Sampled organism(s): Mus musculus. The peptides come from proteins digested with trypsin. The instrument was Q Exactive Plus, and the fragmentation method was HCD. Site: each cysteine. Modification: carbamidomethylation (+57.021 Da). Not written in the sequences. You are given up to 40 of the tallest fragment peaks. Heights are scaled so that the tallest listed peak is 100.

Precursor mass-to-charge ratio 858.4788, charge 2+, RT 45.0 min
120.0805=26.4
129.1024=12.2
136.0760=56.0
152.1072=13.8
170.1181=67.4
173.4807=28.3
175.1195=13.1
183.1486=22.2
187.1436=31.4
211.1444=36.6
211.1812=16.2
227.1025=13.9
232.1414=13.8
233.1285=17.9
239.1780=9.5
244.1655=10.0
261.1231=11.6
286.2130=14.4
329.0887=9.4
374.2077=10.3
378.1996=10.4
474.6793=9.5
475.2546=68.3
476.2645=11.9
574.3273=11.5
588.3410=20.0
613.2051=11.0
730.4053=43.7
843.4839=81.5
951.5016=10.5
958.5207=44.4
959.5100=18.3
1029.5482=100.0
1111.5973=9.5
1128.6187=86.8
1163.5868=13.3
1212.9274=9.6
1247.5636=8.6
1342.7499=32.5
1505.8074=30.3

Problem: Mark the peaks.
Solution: y1 +R at 175.1195, y2 +G at 232.1414, y7 at 730.4053, y8 +I at 843.4839, y9 +D at 958.5207, y10 +A at 1029.5482, y11 +V at 1128.6187, y12 +K[hydroxyisobutyryl] at 1342.7499, y13 +Y at 1505.8074, b2 +LP at 211.1444, b3 +Y at 374.2077, b4 +K[hydroxyisobutyryl] at 588.3410, y11-NH3 at 1111.5973, a2 at 183.1486, int. PY-CO at 233.1285, int. PY at 261.1231, int. PYK[hydroxyisobutyryl] at 475.2546, int. PYK[hydroxyisobutyryl]V at 574.3273, immonium Y at 136.0760

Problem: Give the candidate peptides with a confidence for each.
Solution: LPYK[hydroxyisobutyryl]VADIGLAAWGR
Estimated probability: 0.90